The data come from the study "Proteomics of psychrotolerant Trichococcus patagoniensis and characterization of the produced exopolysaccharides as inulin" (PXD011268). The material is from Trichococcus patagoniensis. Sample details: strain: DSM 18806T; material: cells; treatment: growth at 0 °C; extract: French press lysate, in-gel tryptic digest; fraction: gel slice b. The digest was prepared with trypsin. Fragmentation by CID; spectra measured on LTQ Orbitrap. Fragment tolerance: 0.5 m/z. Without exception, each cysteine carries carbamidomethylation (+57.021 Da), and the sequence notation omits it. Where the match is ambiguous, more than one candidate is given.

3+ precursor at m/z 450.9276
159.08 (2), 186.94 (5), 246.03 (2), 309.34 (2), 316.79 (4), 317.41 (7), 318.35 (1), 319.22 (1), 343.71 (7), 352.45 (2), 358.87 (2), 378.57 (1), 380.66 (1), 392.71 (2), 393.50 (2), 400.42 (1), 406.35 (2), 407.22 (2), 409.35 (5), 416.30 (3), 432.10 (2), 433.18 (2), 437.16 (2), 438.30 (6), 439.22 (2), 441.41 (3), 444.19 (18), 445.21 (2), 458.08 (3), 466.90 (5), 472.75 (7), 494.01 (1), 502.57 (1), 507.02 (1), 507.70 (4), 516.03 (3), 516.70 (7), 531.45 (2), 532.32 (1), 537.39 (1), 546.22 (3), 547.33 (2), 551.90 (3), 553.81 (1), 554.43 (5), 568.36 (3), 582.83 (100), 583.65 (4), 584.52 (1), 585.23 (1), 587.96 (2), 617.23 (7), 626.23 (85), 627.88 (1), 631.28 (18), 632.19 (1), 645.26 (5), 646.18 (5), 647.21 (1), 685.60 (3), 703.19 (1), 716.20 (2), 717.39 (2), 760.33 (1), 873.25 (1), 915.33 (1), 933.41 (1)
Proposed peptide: VSGYALELAKATK, probability 99%
Molecular formula: C61H103N15O19 | Precursor mass error: +4.1 ppm | Backbone bonds with an ion: 6 of 12 | Order not shown by the fragments: A5-E7, L8-K10, A11-K13
Marked peaks:
mz,ion
631.28,y6
472.75,y9++
554.43,y10++
582.83,y11++
626.23,y12++
516.70,b10++
159.08,a2
444.19,b9-H2O++ or b9-NH3++
632.19,y6 iso1